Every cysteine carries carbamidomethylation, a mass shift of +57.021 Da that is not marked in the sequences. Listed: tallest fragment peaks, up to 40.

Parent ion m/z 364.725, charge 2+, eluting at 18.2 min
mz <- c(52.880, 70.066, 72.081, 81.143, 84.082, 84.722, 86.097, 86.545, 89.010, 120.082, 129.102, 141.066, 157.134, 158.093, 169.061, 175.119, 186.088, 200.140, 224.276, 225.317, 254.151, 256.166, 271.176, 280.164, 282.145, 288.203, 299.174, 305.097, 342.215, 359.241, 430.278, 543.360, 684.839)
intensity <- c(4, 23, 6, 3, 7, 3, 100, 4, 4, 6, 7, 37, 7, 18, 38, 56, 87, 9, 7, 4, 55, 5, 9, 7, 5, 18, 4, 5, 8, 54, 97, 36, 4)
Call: ANIAALR
Confidence in the match: confident
Modified residues: none
Matched intensity: 73%
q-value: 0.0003
From protein: S-methyl-5'-thioadenosine phosphorylase (SMACR_06132, A0A8S8ZEG2)
Location: 78-84
Species: Sordaria macrospora
Observed mass: 727.435 Da
Stretches of unproven order: A1-N2
Peak annotations: 86.097 immonium L/I; 158.093 a2; 169.061 b2-NH3; 175.119 y1; 186.088 b2; 256.166 int. IAA; 271.176 a3; 282.145 b3-NH3; 288.203 y2; 299.174 b3; 342.215 y3-NH3; 359.241 y3; 430.278 y4; 543.360 y5

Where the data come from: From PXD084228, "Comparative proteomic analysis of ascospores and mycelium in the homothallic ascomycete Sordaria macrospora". Derived from Sordaria macrospora. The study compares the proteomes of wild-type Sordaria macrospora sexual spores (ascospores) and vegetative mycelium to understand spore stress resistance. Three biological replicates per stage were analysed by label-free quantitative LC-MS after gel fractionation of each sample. Experimental condition: genotype: wild type; medium: SWG medium. The protease here was trypsin. Instrument and fragmentation method: Q Exactive HF, HCD.